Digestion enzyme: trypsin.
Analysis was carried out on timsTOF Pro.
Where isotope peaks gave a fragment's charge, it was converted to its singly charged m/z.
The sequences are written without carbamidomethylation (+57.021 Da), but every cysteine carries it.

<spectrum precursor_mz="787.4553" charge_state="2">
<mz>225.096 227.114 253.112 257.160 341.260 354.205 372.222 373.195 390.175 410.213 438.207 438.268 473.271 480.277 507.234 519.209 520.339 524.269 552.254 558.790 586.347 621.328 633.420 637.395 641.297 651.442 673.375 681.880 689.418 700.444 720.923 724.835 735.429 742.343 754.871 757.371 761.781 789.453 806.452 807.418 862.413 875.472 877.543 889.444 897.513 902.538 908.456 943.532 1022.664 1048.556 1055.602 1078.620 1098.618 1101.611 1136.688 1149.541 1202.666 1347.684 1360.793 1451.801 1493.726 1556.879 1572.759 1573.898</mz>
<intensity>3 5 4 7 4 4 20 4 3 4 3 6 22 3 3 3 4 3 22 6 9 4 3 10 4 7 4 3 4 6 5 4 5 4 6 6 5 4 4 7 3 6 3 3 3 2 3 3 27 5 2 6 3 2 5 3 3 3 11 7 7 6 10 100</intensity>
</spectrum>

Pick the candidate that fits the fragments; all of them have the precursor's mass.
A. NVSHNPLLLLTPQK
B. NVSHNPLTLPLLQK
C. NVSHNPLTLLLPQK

Option A: NVSHNPLLLLTPQK.

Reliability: 99%
Peak assignments: 257.160 = y2-H2O, 372.222 = y3, 410.213 = a4, 438.207 = b4, 438.268 = int NPLL, 473.271 = y4, 552.254 = b5, 586.347 = y5, 637.395 = y11^2, 651.442 = int PLLLLT, 875.472 = b8, 1022.664 = y9, 1136.688 = y10, 1202.666 = b11, 1360.793 = y12, 1573.898 = prec